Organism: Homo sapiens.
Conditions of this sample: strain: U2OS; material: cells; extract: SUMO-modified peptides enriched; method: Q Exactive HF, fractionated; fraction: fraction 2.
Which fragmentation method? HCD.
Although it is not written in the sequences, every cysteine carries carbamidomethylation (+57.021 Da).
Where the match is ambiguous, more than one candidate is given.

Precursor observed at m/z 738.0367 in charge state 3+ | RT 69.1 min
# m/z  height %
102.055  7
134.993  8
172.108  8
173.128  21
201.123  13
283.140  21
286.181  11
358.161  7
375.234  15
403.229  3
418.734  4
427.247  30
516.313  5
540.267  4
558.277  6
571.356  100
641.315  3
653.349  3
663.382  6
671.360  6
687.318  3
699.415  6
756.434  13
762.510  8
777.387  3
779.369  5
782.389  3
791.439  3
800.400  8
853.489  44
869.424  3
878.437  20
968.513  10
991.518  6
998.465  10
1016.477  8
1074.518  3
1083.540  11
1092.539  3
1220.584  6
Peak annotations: 375.23 [y3] | 571.36 [y5] | 286.18 [y5++] | 699.42 [y6] | 756.43 [y7] | 853.49 [y8] | 427.25 [y8++] | 968.51 [y9] | 1083.54 [y10] | 201.12 [b2] | 558.28 [b5] | 671.36 [b6] | 800.40 [b7] | 1016.48 [b9] | 418.73 [y8-NH3++] | 540.27 [b5-H2O] | 653.35 [b6-H2O] | 782.39 [b7-H2O] | 869.42 [b8-H2O] | 998.47 [b9-H2O] | 173.13 [a2] | 283.14 [internal PGQ] | 358.16 [internal LED] | 102.06 [imm(E)]
Potential peptides:
#1 TVLEDLESELDDPGQPVSLR (0.99)
Mods: none; Calculated mass: 2211.0907 Da; Error: -1.1 ppm; Protein's organism: Homo sapiens; Precursor neutral mass: 2211.088 Da; Order taken from the database: T1-V2, L3-D5, S8-E9, P16-V17, S18-R20